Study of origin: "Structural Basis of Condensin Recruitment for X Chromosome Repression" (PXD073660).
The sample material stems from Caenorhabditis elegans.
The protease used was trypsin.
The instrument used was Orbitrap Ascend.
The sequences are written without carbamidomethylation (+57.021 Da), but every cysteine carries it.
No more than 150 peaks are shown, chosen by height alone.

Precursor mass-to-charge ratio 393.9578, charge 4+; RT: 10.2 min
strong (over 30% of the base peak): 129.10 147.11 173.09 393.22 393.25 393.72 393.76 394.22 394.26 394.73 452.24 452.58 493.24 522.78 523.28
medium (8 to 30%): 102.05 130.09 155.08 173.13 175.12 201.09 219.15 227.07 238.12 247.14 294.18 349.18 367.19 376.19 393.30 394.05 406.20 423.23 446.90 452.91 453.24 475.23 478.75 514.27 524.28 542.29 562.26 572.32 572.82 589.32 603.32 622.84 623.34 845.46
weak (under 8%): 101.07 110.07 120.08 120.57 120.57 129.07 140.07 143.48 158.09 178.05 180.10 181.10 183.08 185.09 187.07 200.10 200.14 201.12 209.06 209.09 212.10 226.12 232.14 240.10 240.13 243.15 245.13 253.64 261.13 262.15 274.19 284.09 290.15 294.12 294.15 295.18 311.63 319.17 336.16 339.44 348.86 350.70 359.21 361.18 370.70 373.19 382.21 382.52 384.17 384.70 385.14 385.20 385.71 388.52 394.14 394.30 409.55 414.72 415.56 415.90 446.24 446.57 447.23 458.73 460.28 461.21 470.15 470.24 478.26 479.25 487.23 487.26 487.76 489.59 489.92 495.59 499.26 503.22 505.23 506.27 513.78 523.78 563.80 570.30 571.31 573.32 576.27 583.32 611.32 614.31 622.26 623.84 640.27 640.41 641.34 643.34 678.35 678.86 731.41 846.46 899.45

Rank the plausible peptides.
AEQTVAQNKNRGEK
Probability correct: 0.99
Other contenders: none

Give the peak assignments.
Q immonium 101.07, E immonium 102.05, y1-H2O 129.10, y1-NH3 130.09, y1 147.11, a2 173.09, b2-H2O 183.08, b2 201.09, y9+++ 348.86, y7-NH3++ 414.72, y11+++ 415.56, y11+++ iso1 415.90, y7++ 423.23, y8-H2O++ 478.26, y8-NH3++ 478.75, y8-NH3++ iso1 479.25, y8++ 487.26, y8++ iso1 487.76, y9-H2O++ 513.78, y9-NH3++ 514.27, y9++ 522.78, y9++ iso1 523.28, y9++ iso2 523.78, y10-NH3++ 563.80, y10++ 572.32, y10++ iso1 572.82, y10++ iso2 573.32, y5 603.32, y11++ 622.84, y11++ iso1 623.34, y11++ iso2 623.84, y12-NH3++ 678.35, y12-NH3++ iso1 678.86, y6 731.41, y7 845.46, y7 iso1 846.46

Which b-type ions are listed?
b2.